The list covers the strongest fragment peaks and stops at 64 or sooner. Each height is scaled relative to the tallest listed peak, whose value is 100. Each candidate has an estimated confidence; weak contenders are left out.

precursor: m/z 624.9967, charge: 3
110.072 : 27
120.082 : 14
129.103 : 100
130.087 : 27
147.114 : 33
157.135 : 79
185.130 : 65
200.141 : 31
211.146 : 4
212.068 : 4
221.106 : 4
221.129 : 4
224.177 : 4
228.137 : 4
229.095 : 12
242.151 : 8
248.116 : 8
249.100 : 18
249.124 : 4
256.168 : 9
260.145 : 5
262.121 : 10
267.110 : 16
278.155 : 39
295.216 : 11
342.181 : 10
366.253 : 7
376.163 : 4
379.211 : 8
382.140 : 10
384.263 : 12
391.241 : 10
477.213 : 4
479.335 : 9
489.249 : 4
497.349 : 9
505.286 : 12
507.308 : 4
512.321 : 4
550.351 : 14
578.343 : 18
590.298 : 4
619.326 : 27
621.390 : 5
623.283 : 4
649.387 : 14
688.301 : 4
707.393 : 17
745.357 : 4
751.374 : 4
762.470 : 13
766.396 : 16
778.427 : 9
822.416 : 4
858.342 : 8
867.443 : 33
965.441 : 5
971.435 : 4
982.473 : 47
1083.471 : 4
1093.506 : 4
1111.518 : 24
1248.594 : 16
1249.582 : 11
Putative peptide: KVRLQHEDTFNNLMK (90%)
Theoretical neutral mass: 1871.9676 Da
Precursor error: +0.4 ppm
Intensity explained: 50%
From protein: Acetyl-coenzyme A thioesterase (ACOT12, Q8WYK0)
Protein positions: 145-159
Taxon: Homo sapiens
Neutral mass: 1871.968 Da
Stretches of unproven order: K1-R3, L4-H6
Identified fragments:
y1 147.11
y2 278.16
y3 391.24
y4 505.29
y5 619.33
y6 766.40
y7 867.44
y8 982.47
y9 1111.52
y12++ 745.36
b6 762.47
y1-H2O 129.10
y1-NH3 130.09
y2-H2O 260.15
y8-NH3 965.44
y9-H2O 1093.51
b2-NH3 211.15
int NNL 342.18
int FNN 376.16
int LQH 379.21
int HED 382.14
int TFNN 477.21
int FNNL 489.25
imm. H 110.07
imm. F 120.08

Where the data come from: Biological source: Homo sapiens. Protease: trypsin. The spectra were recorded with HCD fragmentation.